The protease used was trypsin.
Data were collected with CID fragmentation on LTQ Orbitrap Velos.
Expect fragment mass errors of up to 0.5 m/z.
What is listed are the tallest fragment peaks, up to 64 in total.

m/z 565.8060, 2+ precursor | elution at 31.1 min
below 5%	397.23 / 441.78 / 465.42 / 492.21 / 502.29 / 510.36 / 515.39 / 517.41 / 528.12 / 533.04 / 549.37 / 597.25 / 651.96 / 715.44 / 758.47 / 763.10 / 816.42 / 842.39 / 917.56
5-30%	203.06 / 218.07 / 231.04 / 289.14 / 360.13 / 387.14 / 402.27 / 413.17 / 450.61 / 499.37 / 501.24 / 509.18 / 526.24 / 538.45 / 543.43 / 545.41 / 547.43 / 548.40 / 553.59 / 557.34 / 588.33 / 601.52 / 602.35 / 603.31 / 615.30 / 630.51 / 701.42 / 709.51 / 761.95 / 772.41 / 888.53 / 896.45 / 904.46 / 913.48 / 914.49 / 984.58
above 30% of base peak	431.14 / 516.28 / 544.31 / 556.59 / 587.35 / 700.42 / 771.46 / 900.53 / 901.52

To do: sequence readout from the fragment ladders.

Precursor record: m/z 565.8060 | charge 2+ | neutral mass 1129.597 Da.

y ladder from the C-terminus, baseline water + proton = 19.018:
y2 218.07: +199.05 = a mass that would fit A + K/Q
y3 289.14: +71.07 = A
y4 402.27: +113.13 = L/I
y5 516.28: +114.01 = N
y6 587.35: +71.07 = A
y7 700.42: +113.07 = L/I
y8 771.46: +71.04 = A
y9 900.53: +129.07 = E
Delta (MH+ - last y): 230.07 = a mass that would fit D + D, or E + T, or M + V

b series, read from the N-terminus, starting from a proton (1.007):
b2 231.04: +230.03 = a mass that would fit D + D, or E + T, or M + V
b3 360.13: +129.09 = E
b4 431.14: +71.01 = A
b5 544.31: +113.17 = L/I
b6 615.30: +70.99 = A
b8 842.39: +227.09 = a mass that would fit A + R, or K/Q + V, or L/I + N
b9 913.48: +71.09 = A
b10 984.58: +71.10 = A
From the last b ion to the whole peptide (MH+ - H2O): 128.01 = K/Q

The steps fix (230.03 Da)EALANLAA(K/Q), where a mass stands for residues that they leave open. L stands for leucine or isoleucine, which have the same mass.

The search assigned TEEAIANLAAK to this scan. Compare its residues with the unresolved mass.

TE accounts for the 230.03 gap (calc. 230.090).
The whole peptide comes to 1129.598 Da, against 1129.597 measured.

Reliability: confident, 99%
Ion assignments: 203.06 [a2] | 218.07 [y2] | 231.04 [b2] | 289.14 [y3] | 360.13 [b3] | 402.27 [y4] | 413.17 [b4-18] | 431.14 [b4] | 499.37 [y5-17] | 515.39 [y10^2] | 516.28 [y5] | 517.41 [y5 iso1] | 526.24 [b5-18] | 544.31 [b5] | 545.41 [b5 iso1] | 556.59 [prec-18^2] | 587.35 [y6] | 588.33 [y6 iso1] | 597.25 [b6-18] | 615.30 [b6] | 700.42 [y7] | 701.42 [y7 iso1] | 771.46 [y8] | 772.41 [y8 iso1] | 842.39 [b8] | 896.45 [b9-17] | 900.53 [y9] | 901.52 [y9 iso1] | 913.48 [b9] | 914.49 [b9 iso1] | 984.58 [b10]